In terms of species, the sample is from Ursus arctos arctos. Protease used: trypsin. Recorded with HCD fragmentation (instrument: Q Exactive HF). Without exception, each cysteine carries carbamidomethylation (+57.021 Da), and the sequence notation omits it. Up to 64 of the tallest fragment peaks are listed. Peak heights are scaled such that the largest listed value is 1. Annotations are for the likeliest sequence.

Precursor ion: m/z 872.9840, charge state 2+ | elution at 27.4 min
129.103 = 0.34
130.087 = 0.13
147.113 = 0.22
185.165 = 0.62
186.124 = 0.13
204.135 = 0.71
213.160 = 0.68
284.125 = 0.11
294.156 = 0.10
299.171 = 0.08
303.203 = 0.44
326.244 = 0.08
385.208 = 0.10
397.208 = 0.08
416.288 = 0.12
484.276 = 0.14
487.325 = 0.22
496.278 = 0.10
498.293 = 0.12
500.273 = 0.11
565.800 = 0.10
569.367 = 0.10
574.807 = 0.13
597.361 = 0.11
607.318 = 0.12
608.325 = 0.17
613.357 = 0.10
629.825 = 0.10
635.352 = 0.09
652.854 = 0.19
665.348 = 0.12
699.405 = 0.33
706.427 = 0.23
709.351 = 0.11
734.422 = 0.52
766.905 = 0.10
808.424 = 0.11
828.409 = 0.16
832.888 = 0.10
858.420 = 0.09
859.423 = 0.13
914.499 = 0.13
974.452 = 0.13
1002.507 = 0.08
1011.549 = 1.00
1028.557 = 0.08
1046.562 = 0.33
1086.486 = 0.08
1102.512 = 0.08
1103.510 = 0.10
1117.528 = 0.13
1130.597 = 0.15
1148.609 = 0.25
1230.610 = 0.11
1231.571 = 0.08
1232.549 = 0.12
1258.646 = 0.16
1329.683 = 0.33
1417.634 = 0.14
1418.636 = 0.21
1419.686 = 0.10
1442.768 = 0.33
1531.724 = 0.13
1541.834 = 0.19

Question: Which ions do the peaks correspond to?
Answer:
mz,ion
129.10,y1-H2O+
130.09,y1-NH3+
147.11,y1+
185.17,a2+
186.12,y2-H2O+
204.14,y2+
213.16,b2+
284.13,int(PDA)
294.16,int(GVH)
303.20,y3+
326.24,b3+
385.21,int(LDGV)
397.21,int(PDAL)
416.29,y4+
487.33,y5+
496.28,int(PDALV)
498.29,b5+
565.80,y11-H2O++
569.37,a6+
574.81,y11++
597.36,b6+
629.83,b12++
652.85,y13++
665.35,b13++
699.41,y7+
706.43,a7+
734.42,b7+
766.91,y15++
914.50,y9+
1011.55,y10+
1028.56,b10-H2O+
1046.56,b10+
1130.60,y11-H2O+
1148.61,y11+
1258.65,b12+
1329.68,b13+
1442.77,b14+
1541.83,b15+

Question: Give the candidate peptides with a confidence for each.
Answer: VLLDGVHPSQPDALVGK
How sure: 0.99

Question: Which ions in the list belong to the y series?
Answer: y1, y2, y3, y4, y5, y7, y9, y10, y11, y13 and y15.

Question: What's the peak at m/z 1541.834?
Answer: mz=1541.834; ion=b15+; description=the first 15 residues (VLLDGVHPSQPDALV), charge 1+